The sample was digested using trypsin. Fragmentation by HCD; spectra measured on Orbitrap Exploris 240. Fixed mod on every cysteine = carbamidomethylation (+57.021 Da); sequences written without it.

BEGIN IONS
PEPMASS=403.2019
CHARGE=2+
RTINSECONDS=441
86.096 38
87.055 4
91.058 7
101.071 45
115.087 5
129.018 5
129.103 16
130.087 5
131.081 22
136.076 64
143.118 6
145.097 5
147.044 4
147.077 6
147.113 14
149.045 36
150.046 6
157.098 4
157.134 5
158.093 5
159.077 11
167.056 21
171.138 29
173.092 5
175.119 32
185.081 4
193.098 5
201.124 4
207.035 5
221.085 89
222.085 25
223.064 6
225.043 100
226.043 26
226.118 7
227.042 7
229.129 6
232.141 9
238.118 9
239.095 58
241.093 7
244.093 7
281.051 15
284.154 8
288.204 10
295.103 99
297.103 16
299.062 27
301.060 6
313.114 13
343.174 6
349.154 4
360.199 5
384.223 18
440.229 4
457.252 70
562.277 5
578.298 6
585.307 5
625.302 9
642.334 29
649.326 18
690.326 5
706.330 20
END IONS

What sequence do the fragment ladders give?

A neutral mass of 804.389 Da follows from the precursor at m/z 403.2019 with charge 2+.

We read the y series from the C-terminus, starting from water plus a proton (19.018):
y1 175.119: +156.101 = R
y2 232.141: +57.022 = G
y3 360.199: +128.058 = Q
y4 457.252: +97.053 = P
y5 585.307: +128.055 = Q
y6 642.334: +57.027 = G
Last y ion to MH+: 163.06 = Y

Matched to YGQPQGR, 804.388 Da calc.

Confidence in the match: 0.99
Peak annotations: Q immonium 101.071, Y immonium 136.076, y1-NH3 158.093, y1 175.119, a2 193.098, y4++ 229.129, y2 232.141, y3-NH3 343.174, b3 349.154, y3 360.199, y4-NH3 440.229, y4 457.252, y5 585.307, y6-NH3 625.302, y6 642.334